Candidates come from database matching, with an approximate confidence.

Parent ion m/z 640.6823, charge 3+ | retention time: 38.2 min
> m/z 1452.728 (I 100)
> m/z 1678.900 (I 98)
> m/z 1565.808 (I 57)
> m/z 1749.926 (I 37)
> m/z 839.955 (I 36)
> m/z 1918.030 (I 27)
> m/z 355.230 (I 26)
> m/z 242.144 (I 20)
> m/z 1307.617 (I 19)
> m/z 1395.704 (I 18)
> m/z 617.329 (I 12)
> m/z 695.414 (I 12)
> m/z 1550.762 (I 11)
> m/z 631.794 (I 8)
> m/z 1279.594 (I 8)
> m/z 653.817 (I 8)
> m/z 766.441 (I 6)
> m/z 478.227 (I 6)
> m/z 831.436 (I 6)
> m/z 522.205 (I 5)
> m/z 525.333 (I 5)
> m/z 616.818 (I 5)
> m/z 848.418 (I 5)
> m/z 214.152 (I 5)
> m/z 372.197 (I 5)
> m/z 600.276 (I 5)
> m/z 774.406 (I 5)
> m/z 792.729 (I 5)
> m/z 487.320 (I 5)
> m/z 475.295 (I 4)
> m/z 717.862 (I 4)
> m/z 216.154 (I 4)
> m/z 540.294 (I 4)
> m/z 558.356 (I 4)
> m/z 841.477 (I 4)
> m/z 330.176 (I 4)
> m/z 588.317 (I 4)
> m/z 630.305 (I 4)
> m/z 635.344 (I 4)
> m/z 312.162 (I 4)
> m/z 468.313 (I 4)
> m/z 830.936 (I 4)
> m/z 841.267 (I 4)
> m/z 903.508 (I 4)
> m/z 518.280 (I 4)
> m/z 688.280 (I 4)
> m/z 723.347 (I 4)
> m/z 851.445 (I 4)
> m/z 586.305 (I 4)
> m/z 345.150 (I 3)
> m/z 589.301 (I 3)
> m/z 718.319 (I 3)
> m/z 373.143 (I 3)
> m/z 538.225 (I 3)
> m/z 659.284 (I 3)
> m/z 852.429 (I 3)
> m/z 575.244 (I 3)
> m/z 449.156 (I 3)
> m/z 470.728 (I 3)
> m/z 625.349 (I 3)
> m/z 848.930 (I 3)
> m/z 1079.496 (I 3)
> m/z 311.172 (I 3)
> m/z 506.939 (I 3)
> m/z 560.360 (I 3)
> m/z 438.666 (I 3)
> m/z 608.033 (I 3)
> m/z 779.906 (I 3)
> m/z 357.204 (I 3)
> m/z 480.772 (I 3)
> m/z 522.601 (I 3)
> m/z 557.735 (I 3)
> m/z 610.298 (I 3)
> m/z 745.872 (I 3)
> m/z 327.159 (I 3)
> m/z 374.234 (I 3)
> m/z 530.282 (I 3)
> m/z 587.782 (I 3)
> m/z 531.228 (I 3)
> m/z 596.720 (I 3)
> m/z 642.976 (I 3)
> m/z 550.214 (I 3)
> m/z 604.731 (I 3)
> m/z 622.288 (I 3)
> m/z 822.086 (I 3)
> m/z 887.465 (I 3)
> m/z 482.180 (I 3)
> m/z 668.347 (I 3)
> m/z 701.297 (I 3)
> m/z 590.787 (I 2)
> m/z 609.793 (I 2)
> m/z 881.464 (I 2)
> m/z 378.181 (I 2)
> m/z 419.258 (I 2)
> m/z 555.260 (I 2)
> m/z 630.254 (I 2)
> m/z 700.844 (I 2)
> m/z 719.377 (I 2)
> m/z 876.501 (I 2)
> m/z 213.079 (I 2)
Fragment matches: 1452.728 -> y14+; 1678.900 -> y16+; 1565.808 -> y15+; 1749.926 -> y17+; 839.955 -> y16++; 355.230 -> b3+; 242.144 -> b2+; 1395.704 -> y13+; 695.414 -> y6+; 766.441 -> y7+; 831.436 -> y16-NH3++; 525.333 -> b5+; 616.818 -> y12++; 214.152 -> a2+; 774.406 -> y15-H2O++; 487.320 -> y4+; 717.862 -> y14-H2O++; 558.356 -> y5+; 588.317 -> y11++; 468.313 -> b4+; 830.936 -> b16++; 903.508 -> y8+; 357.204 -> y3-NH3+; 480.772 -> y9++; 374.234 -> y3+; 887.465 -> b17++
ID: [Carbamidomethyl]-IAIIGYGSQGHAHALNLK [more likely than not]
Measured neutral mass: 1919.025 Da

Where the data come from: Proteins were subjected to digestion with trypsin.